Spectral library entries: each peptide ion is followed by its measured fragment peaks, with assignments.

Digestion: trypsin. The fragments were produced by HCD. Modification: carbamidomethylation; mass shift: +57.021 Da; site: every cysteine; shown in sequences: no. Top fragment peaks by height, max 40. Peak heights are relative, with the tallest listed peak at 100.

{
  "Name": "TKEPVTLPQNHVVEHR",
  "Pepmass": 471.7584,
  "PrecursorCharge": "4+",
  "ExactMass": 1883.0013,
  "peakList": [[120.0808,19],[129.1023,33],[130.0864,14],[136.0755,10],[147.1128,14],[169.1336,6],[175.1074,9],[175.1225,9],[187.1437,13,"internal TL-CO"],[199.1799,9],[201.1244,7,"internal VT"],[203.1030,8],[215.1387,7,"internal TL"],[226.1184,11,"internal PQ"],[227.1754,17],[230.1502,8,"b2"],[245.1859,14],[264.1635,9],[312.1775,18,"y2"],[359.1931,7,"b3"],[372.5287,12,"y9^3"],[373.2071,14],[441.2230,7,"y3"],[456.2433,7,"b4"],[497.8179,13],[498.3210,34],[540.2901,17,"y4"],[540.7767,7],[549.7761,11,"y9-NH3^2"],[555.3204,8,"b5"],[558.2885,100,"y9^2"],[605.3669,6],[614.8342,9,"y10^2"],[638.3453,11,"b6-H2O"],[639.3552,12,"y5"],[656.3605,18,"b6"],[665.3543,7,"y11^2"],[776.4182,8,"y6"],[804.3975,6],[890.4600,14,"y7"]]
}
Confidence: secure, 99%

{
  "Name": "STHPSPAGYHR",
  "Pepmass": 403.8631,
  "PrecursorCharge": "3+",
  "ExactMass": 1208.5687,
  "peakList": [[120.0807,8],[129.1024,100],[130.0858,10],[136.0756,13,"immonium Y"],[143.1179,26],[147.1127,17],[155.0813,10],[157.0972,13],[169.1335,14],[171.1381,21],[173.0921,33],[175.1189,27,"y1"],[185.0935,11],[197.1283,8],[201.0869,13],[203.1024,20],[312.1792,13,"y2"],[326.1447,9,"b3"],[336.8809,20],[341.1707,10,"y9^3"],[342.7120,11],[350.6800,26,"y6^2"],[397.2212,7],[397.8820,7],[406.7592,16],[475.2408,7,"y3"],[489.7778,25],[490.7693,14],[492.2198,7,"b5-H2O"],[504.8182,19],[510.2282,18,"b5"],[532.2616,35,"y4"],[547.2581,10],[558.3025,17],[558.8012,19],[603.2957,15,"y5"],[682.3967,7],[684.4155,33],[700.3505,23,"y6"],[787.3802,8,"y7"]]
}
Confidence: secure, 99%

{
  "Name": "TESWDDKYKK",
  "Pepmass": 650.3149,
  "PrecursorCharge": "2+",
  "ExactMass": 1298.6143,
  "peakList": [[129.1023,48,"y1-H2O"],[130.0863,19,"y1-NH3"],[140.0706,12],[147.1129,36,"y1"],[159.0912,10,"immonium W"],[168.0655,12],[185.0919,11],[203.1026,85,"a2"],[231.0974,75,"b2"],[246.1235,12,"internal SW-CO"],[250.1182,7],[274.1186,11,"internal SW"],[275.2081,12,"y2"],[292.1649,7,"internal KY"],[300.1182,9,"b3-H2O"],[318.1286,17,"b3"],[438.2705,11,"y3"],[464.2531,8],[491.7538,7,"y7^2"],[521.2751,10],[526.2631,10,"y8-H2O^2"],[535.2701,58,"y8^2"],[566.3658,15,"y4"],[590.7830,9,"y9-H2O^2"],[599.7886,11,"y9^2"],[632.2760,9],[641.3113,31,"prec-H2O^2"],[658.3997,9],[681.3920,16,"y5"],[795.3300,18],[796.4243,35,"y6"],[870.4817,8],[923.4271,13],[927.5007,9],[982.5016,31,"y7"],[1007.4076,7,"b8-H2O"],[1025.4152,15,"b8"],[1051.5225,9,"y8-H2O"],[1069.5312,100,"y8"],[1153.5198,12,"b9"]]
}
Confidence: secure, 99%

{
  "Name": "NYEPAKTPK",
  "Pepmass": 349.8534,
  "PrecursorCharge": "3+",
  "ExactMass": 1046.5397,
  "peakList": [[129.1023,27,"y1-H2O"],[136.0757,20,"immonium Y"],[141.1021,7,"internal PA-CO"],[147.0436,8],[147.1130,11,"y1"],[169.0967,5,"internal PA"],[191.0810,4],[200.1400,6,"internal AK"],[216.0658,13],[226.1546,6,"y2-H2O"],[233.0916,4],[244.0605,6],[244.1653,19,"y2"],[250.1195,9,"a2"],[257.0927,5],[261.0873,8,"b2-NH3"],[265.1180,15,"internal YE-CO"],[267.0610,13],[272.6761,5,"y5^2"],[285.0863,5],[293.1122,5,"internal YE"],[297.1912,7,"internal PAK"],[301.1862,4,"internal AKT"],[303.0963,16],[309.1628,5],[312.1968,25,"y6-H2O^2"],[321.2023,100,"y6^2"],[338.5022,7],[345.1087,14],[345.2138,13,"y3"],[367.7159,4],[373.1022,6],[376.7185,67,"y7-H2O^2"],[385.7231,2,"y7^2"],[398.2372,11,"internal PAKT"],[454.2305,5],[467.2495,4],[473.3120,7,"y4"],[544.3462,15,"y5"],[641.4002,26,"y6"]]
}
Confidence: secure, 99%

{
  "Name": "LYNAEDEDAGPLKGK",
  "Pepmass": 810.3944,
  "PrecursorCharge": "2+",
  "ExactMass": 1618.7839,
  "peakList": [[129.1022,22,"y1-H2O"],[136.0756,7,"immonium Y"],[147.1127,9,"y1"],[157.1333,6],[204.1344,5,"y2"],[226.1185,6],[226.1545,14],[244.1298,10],[244.1651,100],[249.1585,8,"a2"],[277.1535,4,"b2"],[359.1900,4],[428.2530,4],[584.2856,5],[602.2956,13],[629.3235,5],[660.8189,4],[662.2419,4],[670.4257,5,"y7"],[672.3263,6,"y13^2"],[715.3810,9],[718.3298,5],[775.3250,5],[776.3539,3],[778.3918,15],[841.4069,5],[844.4231,5],[905.4050,7],[949.3798,4],[954.4922,5],[1018.4861,7],[1029.5259,6,"y10"],[1077.4772,4],[1128.5278,6],[1158.5574,6,"y11"],[1192.5123,11],[1229.5948,4,"y12"],[1312.6189,17],[1343.6361,6,"y13"],[1376.6167,35]]
}
Confidence: probable, 90%

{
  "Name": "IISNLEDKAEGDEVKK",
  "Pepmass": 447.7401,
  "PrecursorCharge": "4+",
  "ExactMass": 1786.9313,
  "peakList": [[120.0812,41],[127.1946,7],[129.1024,100,"y1-H2O"],[130.0864,15,"y1-NH3"],[136.0753,19],[147.1129,33,"y1"],[157.0608,16],[173.1286,17,"internal IS-CO"],[175.1196,10],[185.0560,13],[199.1805,92,"a2"],[200.1395,6,"internal KA"],[201.0872,11,"internal AE"],[201.1235,10,"internal IS"],[202.0823,52,"internal SN"],[215.1396,15],[227.1757,18,"b2"],[270.1461,13],[274.1518,20],[275.2075,17,"y2"],[303.3954,43],[315.1660,6,"internal ISN"],[315.2034,13],[338.1865,11,"y6^2"],[342.6418,6],[353.1874,13],[450.2428,6],[502.2726,6,"y9^2"],[547.2988,54],[559.7850,20,"y10^2"],[615.3046,22,"y11-H2O^2"],[624.3142,25,"y11^2"],[675.3683,25,"y6"],[680.8505,48,"y12^2"],[684.2797,14],[729.3572,7,"y13-NH3^2"],[737.8734,12,"y13^2"],[781.3906,36,"y14^2"],[804.4081,14,"y7"],[875.4507,23,"y8"]]
}
Confidence: secure, 99%